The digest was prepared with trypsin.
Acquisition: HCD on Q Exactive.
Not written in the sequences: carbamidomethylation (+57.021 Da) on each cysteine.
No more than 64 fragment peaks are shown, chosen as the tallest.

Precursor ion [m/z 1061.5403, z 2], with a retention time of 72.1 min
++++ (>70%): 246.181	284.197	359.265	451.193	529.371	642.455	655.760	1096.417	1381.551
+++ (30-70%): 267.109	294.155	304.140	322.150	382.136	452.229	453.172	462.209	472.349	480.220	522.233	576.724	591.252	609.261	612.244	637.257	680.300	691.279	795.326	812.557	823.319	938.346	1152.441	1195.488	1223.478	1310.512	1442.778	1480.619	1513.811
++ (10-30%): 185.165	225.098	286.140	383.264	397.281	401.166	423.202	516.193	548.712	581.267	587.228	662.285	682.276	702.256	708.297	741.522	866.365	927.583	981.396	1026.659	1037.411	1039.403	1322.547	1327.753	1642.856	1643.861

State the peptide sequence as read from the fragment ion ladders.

In neutral form, the 2+ precursor at m/z 1061.5403 has a mass of 2121.066 Da.

y series, read from the C-terminus, beginning at water plus a proton (19.018):
y2 246.181: +227.163 = a gap that could be K + V
y3 359.265: +113.084 = L/I
y4 472.349: +113.084 = L/I
y5 529.371: +57.022 = G
y6 642.455: +113.084 = L/I
y7 741.522: +99.067 = V
y8 812.557: +71.035 = A
y9 927.583: +115.026 = D
y10 1026.659: +99.076 = V
y? 1327.753: +301.094 = a gap that could be D + W
y? 1442.778: +115.025 = D
y? 1513.811: +71.033 = A
y? 1642.856: +129.045 = E
From the last y ion up to MH+: 479.22 = a stretch that the mass alone does not identify

b series, N-terminal residue first, counted from a proton (1.007):
b? 480.220: +479.213 = a stretch that the mass alone does not identify
b? 609.261: +129.041 = E
b? 680.300: +71.039 = A
b? 795.326: +115.026 = D
b? 866.365: +71.039 = A
b? 981.396: +115.031 = D
b? 1096.417: +115.021 = D
b? 1195.488: +99.071 = V
b? 1310.512: +115.024 = D
b? 1381.551: +71.039 = A
b? 1480.619: +99.068 = V

These steps get as far as (479.213 Da)EADADDVDAVLGLL(227.163 Da), leaving the gaps open. Any L could be I.

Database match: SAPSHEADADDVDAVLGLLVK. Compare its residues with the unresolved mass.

The gap of 479.213 is SAPSH, calculated 479.213.
The gap of 227.163 is VK, calculated 227.163.
Whole peptide: calculated 2121.059 Da, measured 2121.066.

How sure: 99%
Identified fragments: int. SH = 225.098 | y2 = 246.181 | int. HE = 267.109 | int. AVL = 284.197 | int. VDA = 286.140 | int. PSH-H2O = 304.140 | int. PSH = 322.150 | y3 = 359.265 | int. VLGL = 383.264 | int. LGLL = 397.281 | int. ADDV = 401.166 | int. PSHE = 451.193 | int. HEAD = 453.172 | b5-H2O = 462.209 | y4 = 472.349 | b5 = 480.220 | int. PSHEA = 522.233 | y5 = 529.371 | b11(2+) = 548.712 | a6 = 581.267 | b6-H2O = 591.252 | b6 = 609.261 | int. PSHEAD = 637.257 | y6 = 642.455 | b13(2+) = 655.760 | b7-H2O = 662.285 | b7 = 680.300 | b14-H2O(2+) = 682.276 | b14(2+) = 691.279 | y7 = 741.522 | b8 = 795.326 | y8 = 812.557 | b9 = 866.365 | y9 = 927.583 | b10 = 981.396 | y10 = 1026.659 | b11 = 1096.417 | b12 = 1195.488 | b13 = 1310.512 | y13 = 1327.753 | b14 = 1381.551 | y14 = 1442.778 | b15 = 1480.619 | y15 = 1513.811 | y16 = 1642.856 | y16 iso1 = 1643.861